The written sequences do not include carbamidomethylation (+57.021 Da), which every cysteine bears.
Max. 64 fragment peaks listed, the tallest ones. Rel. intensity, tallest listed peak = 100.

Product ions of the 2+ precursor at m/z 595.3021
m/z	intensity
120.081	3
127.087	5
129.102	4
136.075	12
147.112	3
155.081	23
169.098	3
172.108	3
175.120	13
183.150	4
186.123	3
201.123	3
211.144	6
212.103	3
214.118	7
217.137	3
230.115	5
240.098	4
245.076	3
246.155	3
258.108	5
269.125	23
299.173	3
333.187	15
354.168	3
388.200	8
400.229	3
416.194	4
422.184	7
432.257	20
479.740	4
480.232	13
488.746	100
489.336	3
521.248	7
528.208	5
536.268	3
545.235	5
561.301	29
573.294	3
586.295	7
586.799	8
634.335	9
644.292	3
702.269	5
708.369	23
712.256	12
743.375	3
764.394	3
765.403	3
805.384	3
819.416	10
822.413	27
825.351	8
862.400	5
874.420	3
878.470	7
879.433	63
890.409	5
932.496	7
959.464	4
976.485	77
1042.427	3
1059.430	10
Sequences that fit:
- GGVPGNFEVSAR (99%)
Chemical formula: C51H80N16O17
Theoretical neutral mass: 1188.5887 Da
Precursor mass error: +0.8 ppm
Intensity explained: 71%
Bonds covered: 9 of 11
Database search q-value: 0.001
Cleavage: one end was not made by the enzyme
Interpreted peaks:
120.081 imm(F)
127.087 PG-28 internal
155.081 PG internal
175.120 y1
186.123 a3
214.118 b3
246.155 y2
269.125 PGN internal
333.187 y3
416.194 PGNF internal
432.257 y4
479.740 y9-18^2
480.232 y9-17^2
488.746 y9^2
545.235 PGNFE internal
561.301 y5
586.295 precursor-18^2
586.799 precursor-18^2+i
708.369 y6
805.384 y7-17
822.413 y7
862.400 y8-17
879.433 y8
959.464 y9-17
976.485 y9

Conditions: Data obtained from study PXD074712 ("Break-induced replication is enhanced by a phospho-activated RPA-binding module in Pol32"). The study's record names Escherichia coli and Saccharomyces cerevisiae. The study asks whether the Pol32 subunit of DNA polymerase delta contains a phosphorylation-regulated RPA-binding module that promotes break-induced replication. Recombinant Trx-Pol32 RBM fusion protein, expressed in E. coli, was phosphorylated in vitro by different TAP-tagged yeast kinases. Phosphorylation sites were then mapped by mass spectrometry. The sample: material: recombinant Trx-Pol32 RBM (aa 248-264) fusion protein expressed in E. coli; treatment: in vitro kinase reaction with TAP-tagged Cdc5. Protein digestion was performed with trypsin. Precursors were fragmented using HCD; instrument: Orbitrap Exploris 480.